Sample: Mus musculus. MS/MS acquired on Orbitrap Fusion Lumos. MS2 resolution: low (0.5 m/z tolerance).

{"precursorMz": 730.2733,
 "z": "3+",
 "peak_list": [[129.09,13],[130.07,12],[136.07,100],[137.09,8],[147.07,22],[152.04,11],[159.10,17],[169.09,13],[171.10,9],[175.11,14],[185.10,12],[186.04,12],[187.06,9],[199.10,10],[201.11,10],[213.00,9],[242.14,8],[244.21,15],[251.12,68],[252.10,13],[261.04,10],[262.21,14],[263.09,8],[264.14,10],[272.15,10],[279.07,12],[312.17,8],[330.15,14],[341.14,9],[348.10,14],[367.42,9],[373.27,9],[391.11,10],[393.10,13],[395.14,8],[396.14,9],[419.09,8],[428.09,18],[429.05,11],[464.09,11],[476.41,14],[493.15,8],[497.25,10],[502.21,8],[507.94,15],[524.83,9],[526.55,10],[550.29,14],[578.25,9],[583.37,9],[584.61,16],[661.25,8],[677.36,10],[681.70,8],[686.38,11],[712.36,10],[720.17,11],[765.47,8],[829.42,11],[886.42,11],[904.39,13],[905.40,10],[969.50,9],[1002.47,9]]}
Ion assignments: 147.07 is y1 +K, 262.21 is y2 +D, 391.11 is y3 +E, 1002.47 is y8, 550.29 is y9++ +P, 279.07 is b2 +DY, 393.10 is b3 +N, 464.09 is b4 +A, 686.38 is b13++, 129.09 is y1-H2O, 720.17 is y6-H3PO4, 904.39 is y8-H3PO4, 251.12 is a2, 261.04 is b2-H2O or y4++, 136.07 is imm Y
Likeliest peptide: DYNASASTIS[+79.9663]PPSS[+79.9663]MEEDK, likely, 65%; else DYNASASTIS[+79.9663]PPS[+79.9663]SMEEDK, long shot, 25%
The site of the modification is ambiguous.
Protein match: Microtubule-associated protein 1B (Map1b, P14873); Position in protein: 1195-1213; Protein's organism: Mus musculus